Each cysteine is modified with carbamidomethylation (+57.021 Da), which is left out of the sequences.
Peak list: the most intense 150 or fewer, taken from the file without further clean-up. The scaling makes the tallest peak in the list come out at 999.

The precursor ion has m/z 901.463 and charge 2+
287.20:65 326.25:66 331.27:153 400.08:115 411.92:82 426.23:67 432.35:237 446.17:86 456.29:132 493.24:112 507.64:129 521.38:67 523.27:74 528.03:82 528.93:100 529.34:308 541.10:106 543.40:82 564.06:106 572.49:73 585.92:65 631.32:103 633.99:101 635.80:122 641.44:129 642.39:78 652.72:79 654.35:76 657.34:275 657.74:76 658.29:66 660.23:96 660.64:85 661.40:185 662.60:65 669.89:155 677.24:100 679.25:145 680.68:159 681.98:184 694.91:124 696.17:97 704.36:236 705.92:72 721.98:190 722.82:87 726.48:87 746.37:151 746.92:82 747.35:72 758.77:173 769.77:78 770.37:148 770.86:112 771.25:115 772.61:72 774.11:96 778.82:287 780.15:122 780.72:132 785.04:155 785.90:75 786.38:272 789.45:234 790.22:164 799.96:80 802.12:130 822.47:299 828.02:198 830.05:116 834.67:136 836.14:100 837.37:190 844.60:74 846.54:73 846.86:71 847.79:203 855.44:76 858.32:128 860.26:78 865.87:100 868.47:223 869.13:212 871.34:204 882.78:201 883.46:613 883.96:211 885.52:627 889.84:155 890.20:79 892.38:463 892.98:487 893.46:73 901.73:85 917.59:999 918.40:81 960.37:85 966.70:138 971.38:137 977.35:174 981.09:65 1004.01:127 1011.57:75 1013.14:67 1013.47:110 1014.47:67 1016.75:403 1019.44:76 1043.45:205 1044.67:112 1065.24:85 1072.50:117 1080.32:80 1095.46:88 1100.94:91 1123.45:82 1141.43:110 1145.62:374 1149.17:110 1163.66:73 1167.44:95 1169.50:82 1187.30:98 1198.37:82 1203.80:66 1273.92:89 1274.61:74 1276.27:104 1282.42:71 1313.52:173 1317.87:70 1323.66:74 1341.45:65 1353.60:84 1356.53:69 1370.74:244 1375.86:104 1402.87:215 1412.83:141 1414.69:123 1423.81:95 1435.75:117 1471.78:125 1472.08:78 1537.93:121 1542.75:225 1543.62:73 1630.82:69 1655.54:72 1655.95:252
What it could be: {"SAQLEQEVQQQTTALK": "confident"}
Share of listed intensity explained: 31% | Order not shown by the fragments: S1-Q3, Q11-T12
Identified fragments: 287.20 b3; 331.27 y3; 432.35 y4; 529.34 b5; 657.34 b6; 661.40 y6; 662.60 y6 13C; 772.61 y7-NH3; 786.38 b7; 789.45 y7; 868.47 b8-NH3; 885.52 b8; 892.38 parent-H2O++; 917.59 y8; 918.40 y8 13C; 1013.47 b9; 1014.47 b9 13C; 1016.75 y9; 1141.43 b10; 1145.62 y10; 1273.92 y11; 1370.74 b12; 1402.87 y12; 1471.78 b13; 1542.75 b14; 1543.62 b14 13C; 1655.95 b15

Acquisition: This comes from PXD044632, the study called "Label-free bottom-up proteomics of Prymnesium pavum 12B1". Biological source: Prymnesium parvum. Recorded for this sample: strain: 12B1; material: lyophilized cell pellet; extract: tryptic peptides (urea/SDS lysate). The protease used was trypsin. Spectra from Orbitrap Fusion, fragmentation method CID. Fragments were measured at unit resolution, so match them within 0.5 m/z.